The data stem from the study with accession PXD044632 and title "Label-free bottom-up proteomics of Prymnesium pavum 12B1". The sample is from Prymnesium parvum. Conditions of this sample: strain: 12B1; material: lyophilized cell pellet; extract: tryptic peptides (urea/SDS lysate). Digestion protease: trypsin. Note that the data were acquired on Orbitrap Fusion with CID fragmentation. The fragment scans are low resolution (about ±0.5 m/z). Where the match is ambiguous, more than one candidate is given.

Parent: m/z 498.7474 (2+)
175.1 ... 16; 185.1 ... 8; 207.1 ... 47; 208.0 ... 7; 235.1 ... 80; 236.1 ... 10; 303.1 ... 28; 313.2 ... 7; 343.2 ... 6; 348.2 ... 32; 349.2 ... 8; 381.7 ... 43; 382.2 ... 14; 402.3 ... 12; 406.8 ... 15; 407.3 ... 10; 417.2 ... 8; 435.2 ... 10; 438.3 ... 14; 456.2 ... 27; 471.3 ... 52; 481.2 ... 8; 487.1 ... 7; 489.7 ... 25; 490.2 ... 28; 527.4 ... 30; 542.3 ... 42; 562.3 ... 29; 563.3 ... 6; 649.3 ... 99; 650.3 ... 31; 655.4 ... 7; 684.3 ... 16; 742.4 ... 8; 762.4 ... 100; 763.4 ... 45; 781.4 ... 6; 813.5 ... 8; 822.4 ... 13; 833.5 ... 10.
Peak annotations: 175.1 y1, 303.1 y2, 402.3 y3, 562.3 y4, 649.3 y5, 762.4 y6, 381.7 y6²⁺, 833.5 y7, 235.1 b2, 348.2 b3, 435.2 b4, 822.4 b7, 207.1 a2, 407.3 a4, 489.7 parent-H2O²⁺, 563.3 y4+i, 650.3 y5+i, 763.4 y6+i
Rank 1: YALSC[+57.0215]VQR (confidence 99%)
Molecular formula: C42H69N13O13S
Theoretical neutral mass: 995.4859 Da
Bonds covered: 7 of 7
Protein match: V-type proton ATPase subunit H (AB1Y20_004978, A0AB34J4X6)
Residues: 438-445
Organism: Prymnesium parvum
Order taken from the database: none